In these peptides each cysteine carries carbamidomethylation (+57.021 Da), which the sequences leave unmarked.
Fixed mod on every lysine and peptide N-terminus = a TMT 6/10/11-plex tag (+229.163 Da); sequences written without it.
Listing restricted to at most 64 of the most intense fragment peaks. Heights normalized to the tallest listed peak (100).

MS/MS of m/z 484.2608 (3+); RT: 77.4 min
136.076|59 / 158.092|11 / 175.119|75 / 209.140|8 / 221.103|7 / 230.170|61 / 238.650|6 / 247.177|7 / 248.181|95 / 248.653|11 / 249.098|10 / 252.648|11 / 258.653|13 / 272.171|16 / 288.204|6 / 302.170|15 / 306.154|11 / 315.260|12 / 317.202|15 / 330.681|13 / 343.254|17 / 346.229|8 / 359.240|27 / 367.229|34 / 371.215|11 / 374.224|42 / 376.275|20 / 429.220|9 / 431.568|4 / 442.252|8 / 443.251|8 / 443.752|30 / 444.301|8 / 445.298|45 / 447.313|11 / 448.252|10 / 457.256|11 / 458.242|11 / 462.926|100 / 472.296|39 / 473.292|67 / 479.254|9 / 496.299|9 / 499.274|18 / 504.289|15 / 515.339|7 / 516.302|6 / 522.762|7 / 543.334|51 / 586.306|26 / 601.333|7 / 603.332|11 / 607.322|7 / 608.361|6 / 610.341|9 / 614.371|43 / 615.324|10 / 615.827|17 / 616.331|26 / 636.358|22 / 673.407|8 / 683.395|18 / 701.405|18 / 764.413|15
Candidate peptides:
#1 IEAASM[Oxidation]SGAGRR, probability 99%
Explained intensity: 43%
Cleavages seen: 8 of 11
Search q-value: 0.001
Species: Homo sapiens
Precursor neutral mass: 1449.761 Da
Labelled peaks: y1 = 175.119, y5 = 516.302, y5²⁺ = 258.653, y6 = 603.332, y6²⁺ = 302.170, b1 = 343.254, b2 = 472.296, b3 = 543.334, b4 = 614.371, b5 = 701.405, y1-NH3 = 158.092, y3-NH3 = 371.215, y4-NH3 = 442.252, y5-NH3 = 499.274, y6-NH3 = 586.306, b5-H2O = 683.395, a1 = 315.260, a2 = 444.301, a3 = 515.339, a5 = 673.407, parent-CH4SO³⁺ = 462.926, intact tag = 230.170

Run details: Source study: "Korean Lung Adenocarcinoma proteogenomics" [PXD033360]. The sample under study is from Homo sapiens. enzyme=trypsin. For these measurements the instrument was Q Exactive and fragmentation was done by HCD.